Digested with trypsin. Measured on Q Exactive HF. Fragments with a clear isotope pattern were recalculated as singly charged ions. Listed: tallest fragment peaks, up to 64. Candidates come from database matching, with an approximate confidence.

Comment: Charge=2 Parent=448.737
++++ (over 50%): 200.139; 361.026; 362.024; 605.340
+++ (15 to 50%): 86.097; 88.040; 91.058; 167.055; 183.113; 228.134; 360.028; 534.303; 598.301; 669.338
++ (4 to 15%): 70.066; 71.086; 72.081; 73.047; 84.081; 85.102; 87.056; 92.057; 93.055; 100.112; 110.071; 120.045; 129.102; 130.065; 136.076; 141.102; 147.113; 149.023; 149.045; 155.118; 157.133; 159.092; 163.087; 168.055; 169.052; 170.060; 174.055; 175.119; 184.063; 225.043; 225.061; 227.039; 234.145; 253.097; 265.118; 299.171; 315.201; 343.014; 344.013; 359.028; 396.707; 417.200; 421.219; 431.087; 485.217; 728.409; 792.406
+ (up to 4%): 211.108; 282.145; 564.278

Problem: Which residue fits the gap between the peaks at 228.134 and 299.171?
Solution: For a gap of 71.037, the match is alanine (A), with residue mass 71.037.

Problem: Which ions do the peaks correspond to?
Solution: y1 = 175.119; y3 = 485.217; y4 = 598.301; y5 = 669.338; b2 = 228.134; b3 = 299.171; y3-CH4SO = 421.219; y4-CH4SO = 534.303; y5-CH4SO = 605.340; b2-NH3 = 211.108; b3-NH3 = 282.145; a1 = 87.056; a2 = 200.139; imm. L/I = 86.097; imm. Y = 136.076

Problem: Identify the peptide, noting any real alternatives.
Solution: NLALYM[Oxidation]R (98%)

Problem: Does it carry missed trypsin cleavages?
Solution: None.

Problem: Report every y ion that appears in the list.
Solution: y1, y3, y4 and y5.

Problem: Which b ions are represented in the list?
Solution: b2 and b3.